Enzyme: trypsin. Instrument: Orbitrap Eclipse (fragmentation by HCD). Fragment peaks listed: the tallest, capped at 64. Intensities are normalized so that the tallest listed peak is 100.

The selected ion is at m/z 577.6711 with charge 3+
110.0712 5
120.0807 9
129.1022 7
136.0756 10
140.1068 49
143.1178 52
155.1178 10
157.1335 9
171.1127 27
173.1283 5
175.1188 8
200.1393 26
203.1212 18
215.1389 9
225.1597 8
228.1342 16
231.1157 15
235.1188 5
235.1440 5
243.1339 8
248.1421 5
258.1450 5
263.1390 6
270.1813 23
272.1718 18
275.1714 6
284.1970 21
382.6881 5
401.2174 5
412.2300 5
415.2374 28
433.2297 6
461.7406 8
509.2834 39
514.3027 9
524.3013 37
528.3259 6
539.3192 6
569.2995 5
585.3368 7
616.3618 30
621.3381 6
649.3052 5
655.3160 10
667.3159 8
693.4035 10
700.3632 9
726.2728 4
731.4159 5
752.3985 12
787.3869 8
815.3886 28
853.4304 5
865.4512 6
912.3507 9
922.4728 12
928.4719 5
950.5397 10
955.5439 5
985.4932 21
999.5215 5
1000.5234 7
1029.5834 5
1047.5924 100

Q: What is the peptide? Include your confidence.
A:
1. GLVMVK(+56.03)PGSIK(+56.03)PHQK (probable, 90%)

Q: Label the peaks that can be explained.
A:
- y(2)+, 275.1714
- y(3)+, 412.2300
- y(4)+, 509.2834
- y(5)+, 693.4035
- y(8)+, 950.5397
- y(9)+, 1047.5924
- y(9)++, 524.3013
- y(10)++, 616.3618
- y(12)++, 731.4159
- b(2)+, 171.1127
- b(3)+, 270.1813
- b(4)+, 401.2174
- y(1)-H2O+, 129.1022
- y(2)-NH3+, 258.1450
- y(9)-H2O+, 1029.5834
- a(2)+, 143.1178
- internal-VM-CO, 203.1212
- internal-VM, 231.1157
- internal-PH, 235.1188
- internal-VK(+56.03), 284.1970
- internal-MVK(+56.03), 415.2374
- internal-VMVK(+56.03), 514.3027
- internal-PGSIK(+56.03), 539.3192
- immonium H, 110.0712